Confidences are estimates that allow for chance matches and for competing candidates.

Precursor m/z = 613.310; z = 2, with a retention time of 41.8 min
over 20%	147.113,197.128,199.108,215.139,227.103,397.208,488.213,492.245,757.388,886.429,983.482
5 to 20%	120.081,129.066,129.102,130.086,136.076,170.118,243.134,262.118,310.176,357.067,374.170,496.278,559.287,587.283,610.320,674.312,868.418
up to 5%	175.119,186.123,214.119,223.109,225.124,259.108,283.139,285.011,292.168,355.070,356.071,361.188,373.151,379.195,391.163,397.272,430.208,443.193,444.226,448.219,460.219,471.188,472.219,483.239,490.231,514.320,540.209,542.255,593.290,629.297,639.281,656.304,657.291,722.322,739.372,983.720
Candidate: EIPEFNVSYK, 99%
Calculated monoisotopic mass: 1224.6027 Da | Stretches of unproven order: E1-I2
Interpreted peaks:
- 120.08: imm F
- 129.10: y1-H2O+
- 130.09: y1-NH3+
- 136.08: imm Y
- 147.11: y1+
- 186.12: internal-NV-CO
- 199.11: internal-PE-CO
- 214.12: internal-NV
- 215.14: a2+
- 225.12: b2-H2O+
- 227.10: internal-PE
- 243.13: b2+
- 262.12: internal-FN
- 292.17: y2-H2O+
- 310.18: y2+
- 361.19: internal-FNV
- 373.15: internal-EFN-H2O
- 374.17: internal-PEF
- 379.20: y6++
- 391.16: internal-EFN
- 397.21: y3+
- 448.22: internal-FNVS
- 483.24: y8-H2O++
- 488.21: internal-PEFN
- 490.23: internal-EFNV
- 492.25: y8++
- 496.28: y4+
- 587.28: internal-PEFNV
- 593.29: y5-NH3+
- 610.32: y5+
- 674.31: internal-PEFNVS
- 739.37: y6-H2O+
- 757.39: y6+
- 868.42: y7-H2O+
- 886.43: y7+
- 983.48: y8+

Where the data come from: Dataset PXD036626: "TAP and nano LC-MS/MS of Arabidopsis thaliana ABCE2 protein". The sample was taken from Arabidopsis thaliana. Sample details: material: cell suspension culture; treatment: bait: GSRhino-TAP-tagged ABCE2; extract: tandem affinity purification. For digestion, trypsin was used. Instrument for these spectra: Orbitrap Exploris 240.